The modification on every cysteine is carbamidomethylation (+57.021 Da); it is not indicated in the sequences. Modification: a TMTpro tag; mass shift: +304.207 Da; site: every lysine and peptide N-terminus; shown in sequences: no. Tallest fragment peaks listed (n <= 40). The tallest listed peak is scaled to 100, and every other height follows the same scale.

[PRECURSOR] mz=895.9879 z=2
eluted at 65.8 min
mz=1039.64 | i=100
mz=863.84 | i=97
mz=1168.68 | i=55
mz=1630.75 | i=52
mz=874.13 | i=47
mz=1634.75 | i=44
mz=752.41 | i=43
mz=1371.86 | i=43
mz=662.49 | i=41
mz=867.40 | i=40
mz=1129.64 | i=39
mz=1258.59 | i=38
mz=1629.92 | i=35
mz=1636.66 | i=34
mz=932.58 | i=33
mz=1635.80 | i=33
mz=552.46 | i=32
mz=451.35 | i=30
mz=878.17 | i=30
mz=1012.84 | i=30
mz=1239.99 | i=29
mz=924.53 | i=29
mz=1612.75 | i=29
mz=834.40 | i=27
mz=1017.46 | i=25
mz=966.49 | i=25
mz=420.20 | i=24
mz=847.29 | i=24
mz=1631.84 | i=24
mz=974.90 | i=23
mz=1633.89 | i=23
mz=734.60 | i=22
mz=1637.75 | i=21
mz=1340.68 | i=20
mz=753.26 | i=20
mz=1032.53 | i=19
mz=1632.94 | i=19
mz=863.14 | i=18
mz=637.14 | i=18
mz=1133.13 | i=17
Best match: DIEYVDEATK [confident]
Formula: C67[13C]14H129N13[15N]4O27
Calculated mass: 1789.9595 Da
Precursor error: +1.0 ppm
Explained intensity: 44%
Bonds covered: 9 of 9
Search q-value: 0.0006
Observed mass: 1789.961 Da
Peak identities: b1 at 420.20, y1 at 451.35, y2 at 552.46, b3 at 662.49, y4-H2O at 734.60, y4 at 752.41, y4 M+1 at 753.26, y5 at 867.40, b5 at 924.53, y6 at 966.49, b6 at 1039.64, y7 at 1129.64, b7 at 1168.68, y8 at 1258.59, b9 at 1340.68, y9 at 1371.86

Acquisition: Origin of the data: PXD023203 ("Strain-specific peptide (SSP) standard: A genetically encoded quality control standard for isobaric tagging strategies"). Taxon: Mus musculus. Experimental condition: material: liver; mixed channels: liver from 8 mouse strains (129S1/SvImJ, A/J, C57BL/6J, CAST/EiJ, NOD/ShiLtJ, NZO/HlLtJ, PWK/PhJ, WSB/EiJ). Proteolysis was carried out with trypsin. Which instrument and fragmentation? Orbitrap Eclipse and CID. Fragment tolerance: 0.5 m/z.